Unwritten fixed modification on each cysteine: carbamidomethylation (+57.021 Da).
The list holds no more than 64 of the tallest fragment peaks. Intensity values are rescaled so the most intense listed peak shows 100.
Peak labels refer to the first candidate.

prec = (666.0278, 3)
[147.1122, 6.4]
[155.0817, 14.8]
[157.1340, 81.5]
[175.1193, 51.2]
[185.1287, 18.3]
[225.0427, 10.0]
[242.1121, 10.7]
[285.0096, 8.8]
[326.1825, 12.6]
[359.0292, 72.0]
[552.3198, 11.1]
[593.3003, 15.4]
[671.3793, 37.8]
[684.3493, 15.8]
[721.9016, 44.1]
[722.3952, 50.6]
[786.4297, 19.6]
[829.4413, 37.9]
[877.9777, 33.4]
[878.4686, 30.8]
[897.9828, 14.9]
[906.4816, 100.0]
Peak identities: 175.1193 y(1) +R, 593.3003 y(5), 552.3198 y(9)++, 671.3793 y(11)++ +HT, 721.9016 y(12)++ +T, 829.4413 y(14)++ +SQ, 877.9777 y(15)++ +P, 906.4816 y(16)++ +G, 185.1287 b(2) +AI, 326.1825 y(3)-NH3, 897.9828 y(16)-NH3++, 157.1340 a(2), 155.0817 int GP, 242.1121 int GPS
Candidate peptides: {"AIGPSQTHTIRIQYSPAR": "fairly high"}
Modifications: none | Formula: C87H142N28O26 | Theoretical neutral mass: 1995.0650 Da | Explained intensity: 69% | Bond coverage: 8 of 17 | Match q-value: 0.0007 | Protein: Proteoglycan 4 (PRG4, Q92954) | Position in protein: 1307-1324 | Taxon: Homo sapiens | Observed mass: 1995.062 Da | Order taken from the database: A1-I2, S5-Q6, H8-T9, I10-Q13, Y14-A17

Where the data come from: Derived from Homo sapiens. Sample details: material: cartilage; clinical group: osteoarthritis. enzyme=trypsin. Mass spectrometer Q Exactive, fragmentation HCD.